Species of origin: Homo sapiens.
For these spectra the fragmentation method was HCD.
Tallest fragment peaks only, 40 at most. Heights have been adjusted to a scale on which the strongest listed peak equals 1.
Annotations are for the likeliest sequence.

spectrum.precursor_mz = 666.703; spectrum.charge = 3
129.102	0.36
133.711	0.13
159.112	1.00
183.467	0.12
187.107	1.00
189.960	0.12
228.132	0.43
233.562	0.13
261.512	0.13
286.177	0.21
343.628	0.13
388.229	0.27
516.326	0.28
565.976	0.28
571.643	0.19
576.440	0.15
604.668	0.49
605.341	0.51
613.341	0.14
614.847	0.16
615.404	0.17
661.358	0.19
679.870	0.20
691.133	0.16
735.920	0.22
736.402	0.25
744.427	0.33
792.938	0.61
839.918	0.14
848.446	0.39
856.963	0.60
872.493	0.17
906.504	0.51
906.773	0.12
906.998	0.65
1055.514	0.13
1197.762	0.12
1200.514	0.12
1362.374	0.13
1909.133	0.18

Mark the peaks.
mz,ion
388.23,y4
516.33,y5 +K
615.40,y6 +V
744.43,y7 +E
872.49,y8 +Q
614.85,y11++ +KDL
735.92,y13++ +LE
792.94,y14++ +N
856.96,y15++ +Q
906.50,y16++ +V
604.67,y16+++
187.11,b2 +SV
286.18,b3 +V
848.45,y15-NH3++
159.11,a2
228.13,internal-VQ
907.00,y16++ isotope

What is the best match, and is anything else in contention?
{"SVVQNLEKDLQEVKAAAR": "99%"}